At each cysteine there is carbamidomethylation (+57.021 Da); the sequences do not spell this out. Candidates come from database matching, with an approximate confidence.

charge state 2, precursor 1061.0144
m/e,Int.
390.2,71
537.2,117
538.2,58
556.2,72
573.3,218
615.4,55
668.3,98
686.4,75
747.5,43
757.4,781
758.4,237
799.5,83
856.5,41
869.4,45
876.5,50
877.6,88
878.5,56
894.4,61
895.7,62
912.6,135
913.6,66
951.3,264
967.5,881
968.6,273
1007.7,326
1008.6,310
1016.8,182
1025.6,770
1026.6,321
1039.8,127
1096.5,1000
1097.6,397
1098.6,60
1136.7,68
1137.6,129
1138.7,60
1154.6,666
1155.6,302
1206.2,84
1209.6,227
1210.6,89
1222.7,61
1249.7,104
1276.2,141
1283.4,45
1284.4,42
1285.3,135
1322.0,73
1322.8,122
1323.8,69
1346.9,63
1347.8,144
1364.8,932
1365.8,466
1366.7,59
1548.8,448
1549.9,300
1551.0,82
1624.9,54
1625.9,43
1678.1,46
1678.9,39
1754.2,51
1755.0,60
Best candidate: TNGK(+43.01)EPELLEPIPYEFMA - 0.85 or (+43.01)-TNGKEPELLEPIPYEFMA - 0.05
The fragments leave the site open.
Formula: C96H145N21O31S; Theoretical neutral mass: 2120.0136 Da
Peak annotations, taking the likeliest candidate: [(1096.5, "y9"), (1364.8, "b12"), (967.5, "y8"), (757.4, "y6"), (1025.6, "b9"), (1154.6, "b10"), (1365.8, "b12 isotope"), (1548.8, "y13"), (1097.6, "y9 isotope"), (1026.6, "b9 isotope"), (1155.6, "b10 isotope"), (1549.9, "y13 isotope"), (968.6, "y8 isotope"), (951.3, "b16++"), (758.4, "y6 isotope"), (1209.6, "y10"), (573.3, "b5"), (1016.8, "b17++"), (1347.8, "b12-NH3"), (912.6, "b8"), (1137.6, "b10-NH3"), (1322.8, "y11"), (1210.6, "y10 isotope"), (877.6, "b15++"), (799.5, "b7"), (556.2, "b5-NH3"), (1323.8, "y11 isotope"), (1136.7, "b10-H2O"), (913.6, "b8 isotope"), (1346.9, "b12-H2O"), (894.4, "b8-H2O"), (1138.7, "b10-NH3 isotope"), (1624.9, "b14"), (1625.9, "b14 isotope")]

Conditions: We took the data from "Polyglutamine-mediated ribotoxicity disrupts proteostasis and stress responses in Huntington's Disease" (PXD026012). The study covers Homo sapiens and Mus musculus. Recorded for this sample: method: CID, ion trap MS/MS peak list (MaxQuant). The proteins had been digested by trypsin. Fragment m/z values are accurate only to about 0.5.